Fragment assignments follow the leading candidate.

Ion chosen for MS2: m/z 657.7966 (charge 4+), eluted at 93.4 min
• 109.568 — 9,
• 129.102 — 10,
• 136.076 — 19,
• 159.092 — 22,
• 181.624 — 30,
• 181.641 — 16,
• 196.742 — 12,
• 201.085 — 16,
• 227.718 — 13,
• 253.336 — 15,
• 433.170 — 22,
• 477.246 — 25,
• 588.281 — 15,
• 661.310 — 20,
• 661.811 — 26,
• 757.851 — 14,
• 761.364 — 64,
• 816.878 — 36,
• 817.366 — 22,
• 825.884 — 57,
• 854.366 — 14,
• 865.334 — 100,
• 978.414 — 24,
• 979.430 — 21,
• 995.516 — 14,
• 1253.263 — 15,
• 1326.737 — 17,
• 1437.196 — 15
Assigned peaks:
m/z 477.25: y4
m/z 661.31: y11++
m/z 761.36: y13++ +SL
m/z 825.88: y14++ +E
m/z 865.33: b7
m/z 433.17: b7++
m/z 978.41: b8 +L
m/z 129.10: y1-H2O
m/z 588.28: y5-H2O
m/z 816.88: y14-H2O++
m/z 817.37: y14-NH3++
m/z 136.08: immonium Y
m/z 159.09: immonium W
m/z 661.81: y11++ M+1
Peptide call: YAREDDDLESLERDVSEESGWK [strong]
PTMs: none | Formula: C110H166N30O45 | Theoretical neutral mass: 2627.1623 Da | Error: -1.9 ppm | Matched intensity: 68% | Backbone bonds with an ion: 5 of 21 | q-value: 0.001

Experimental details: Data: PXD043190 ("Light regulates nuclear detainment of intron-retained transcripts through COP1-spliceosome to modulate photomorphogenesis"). The sample was obtained from Arabidopsis thaliana. Sample conditions: genotype: DCS3 overexpression (HA tag); treatment: immunoprecipitation bait DCS3 (HA tag). Digestion enzyme: trypsin. Acquired on Orbitrap Fusion with HCD.